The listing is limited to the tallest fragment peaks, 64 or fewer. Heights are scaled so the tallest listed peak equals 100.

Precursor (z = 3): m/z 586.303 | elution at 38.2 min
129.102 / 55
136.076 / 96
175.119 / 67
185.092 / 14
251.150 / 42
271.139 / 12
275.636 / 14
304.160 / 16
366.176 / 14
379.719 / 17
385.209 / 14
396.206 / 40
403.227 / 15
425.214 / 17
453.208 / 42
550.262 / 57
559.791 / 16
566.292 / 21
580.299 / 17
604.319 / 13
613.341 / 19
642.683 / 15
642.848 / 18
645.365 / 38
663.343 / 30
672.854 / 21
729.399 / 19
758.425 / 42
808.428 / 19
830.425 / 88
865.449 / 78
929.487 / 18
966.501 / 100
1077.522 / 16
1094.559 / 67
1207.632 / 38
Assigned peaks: 136.076: imm(Y) | 175.119: y1 | 185.092: b2 | 251.150: internal-LH | 275.636: b5++ | 304.160: y2 | 366.176: internal-DLH | 396.206: b7++ | 403.227: y3 | 453.208: internal-SDLH | 550.262: b5 | 580.299: parent-H2O+++ | 604.319: y9++ | 645.365: y4 | 663.343: b6 | 672.854: y10++ | 729.399: y11++ | 808.428: y5 | 830.425: y13++ | 865.449: y6 | 966.501: y7 | 1077.522: y8-NH3 | 1094.559: y8 | 1207.632: y9
What it could be: {"PSDLHLQTGYK(+114.04)VER": "99%"}
Mods: a diglycine remnant of ubiquitin on K11 | Theoretical neutral mass: 1755.8904 Da | Bond coverage: 13 of 13 | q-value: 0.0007 | Species: Mus musculus | Precursor neutral mass: 1755.887 Da | Stretches of unproven order: none

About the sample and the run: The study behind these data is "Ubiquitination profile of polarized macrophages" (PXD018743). Sample source (organism): Mus musculus. Sample details: material: macrophages; treatment: vehicle (PBS); extract: K-ε-GG ubiquitin remnant peptide enrichment. Cleaved with trypsin. Tandem mass spectra were obtained on Q Exactive by means of HCD fragmentation.